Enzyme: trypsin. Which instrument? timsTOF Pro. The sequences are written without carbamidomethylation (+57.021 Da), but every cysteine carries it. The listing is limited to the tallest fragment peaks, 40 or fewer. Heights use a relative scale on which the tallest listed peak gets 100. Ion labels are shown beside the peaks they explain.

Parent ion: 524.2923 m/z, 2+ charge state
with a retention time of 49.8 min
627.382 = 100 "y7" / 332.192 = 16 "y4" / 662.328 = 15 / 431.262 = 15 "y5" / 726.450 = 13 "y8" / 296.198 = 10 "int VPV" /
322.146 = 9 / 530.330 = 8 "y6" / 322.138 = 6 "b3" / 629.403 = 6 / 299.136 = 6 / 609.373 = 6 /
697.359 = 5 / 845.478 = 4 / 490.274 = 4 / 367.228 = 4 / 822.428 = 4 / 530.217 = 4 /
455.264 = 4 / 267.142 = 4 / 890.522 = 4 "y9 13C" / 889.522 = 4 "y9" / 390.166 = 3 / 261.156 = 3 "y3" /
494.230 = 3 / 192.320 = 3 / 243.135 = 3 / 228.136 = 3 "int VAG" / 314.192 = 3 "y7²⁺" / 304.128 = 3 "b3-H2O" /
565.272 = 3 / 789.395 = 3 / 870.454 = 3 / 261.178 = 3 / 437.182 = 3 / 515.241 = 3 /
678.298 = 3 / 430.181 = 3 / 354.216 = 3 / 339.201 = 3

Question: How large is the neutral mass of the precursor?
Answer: 1046.570 Da, calculated as (m/z − 1.00728) × 2.

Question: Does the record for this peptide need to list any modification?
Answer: The answer is no.

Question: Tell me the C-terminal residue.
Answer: Lysine, written K.

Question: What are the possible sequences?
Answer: {"SAYVPVVAGGK": "99%"}

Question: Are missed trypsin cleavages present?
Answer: There are none.

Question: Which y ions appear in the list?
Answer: y3, y4, y5, y6, y7, y8 and y9.

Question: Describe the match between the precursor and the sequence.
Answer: Calc. m/z 524.2953, error -5.7 ppm.

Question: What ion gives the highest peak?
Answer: The signal at m/z 627.382 is annotated y7: the last 7 residues (PVVAGGK), charge 1+.